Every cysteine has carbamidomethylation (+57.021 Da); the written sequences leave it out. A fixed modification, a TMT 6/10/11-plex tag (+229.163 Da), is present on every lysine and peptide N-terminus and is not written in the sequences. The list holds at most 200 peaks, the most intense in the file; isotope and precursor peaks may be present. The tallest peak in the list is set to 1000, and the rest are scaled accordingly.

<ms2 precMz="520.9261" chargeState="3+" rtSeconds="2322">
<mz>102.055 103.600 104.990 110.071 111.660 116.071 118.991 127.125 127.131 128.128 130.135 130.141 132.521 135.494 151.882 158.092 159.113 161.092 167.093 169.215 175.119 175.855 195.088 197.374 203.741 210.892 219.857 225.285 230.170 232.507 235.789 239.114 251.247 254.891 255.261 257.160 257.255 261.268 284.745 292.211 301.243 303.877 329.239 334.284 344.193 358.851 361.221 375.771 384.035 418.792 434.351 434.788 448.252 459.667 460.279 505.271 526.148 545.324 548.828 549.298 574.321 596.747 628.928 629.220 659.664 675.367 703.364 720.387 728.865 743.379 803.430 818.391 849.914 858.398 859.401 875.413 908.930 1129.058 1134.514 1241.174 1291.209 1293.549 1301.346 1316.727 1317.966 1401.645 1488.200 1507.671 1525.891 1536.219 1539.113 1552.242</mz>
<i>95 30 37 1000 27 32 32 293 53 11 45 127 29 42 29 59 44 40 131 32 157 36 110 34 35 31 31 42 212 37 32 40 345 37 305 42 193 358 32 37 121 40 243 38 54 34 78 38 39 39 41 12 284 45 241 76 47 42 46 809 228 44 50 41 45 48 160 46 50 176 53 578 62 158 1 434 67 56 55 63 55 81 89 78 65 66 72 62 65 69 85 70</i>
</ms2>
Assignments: 175.119 y1; 361.221 y3; 448.252 y4; 549.298 y5; 743.379 y7; 858.398 y8; 329.239 b1; 460.279 b2; 574.321 b3; 703.364 b4; 818.391 b5; 875.413 b6; 158.092 y1-NH3; 257.160 y2-NH3; 344.193 y3-NH3; 301.243 a1; 675.367 a4; 167.093 int(GH-CO); 195.088 int(GH); 239.114 int(HT); 102.055 imm(E); 110.071 imm(H); 230.170 tag ion; 127.125 reporter ion; 127.131 reporter ion; 128.128 reporter ion; 130.135 reporter ion; 130.141 reporter ion; 859.401 y8 isotope
Rank 1: VMNEDGHTSSVR 99%
Monoisotopic mass: 1559.7565 Da
Explained intensity: 60%
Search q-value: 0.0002
Source protein: DnaJ homolog subfamily B member 13 (MGAL_10B056970, A0A8B6DBX9)
Position in protein: 166-177
Order not fixed by the main ion series: S10-V11

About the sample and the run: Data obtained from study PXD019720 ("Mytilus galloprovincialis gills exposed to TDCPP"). organism=Mytilus galloprovincialis. Conditions of this sample: run type: fraction series; material: gills; mixed conditions: control, solvent control (acetone) and TDCPP 10 µg/L at 7 and 28 days; extract: high pH reversed-phase peptide fraction; fraction: fraction 6. Digestion protease: trypsin. The instrument used was LTQ Orbitrap Elite.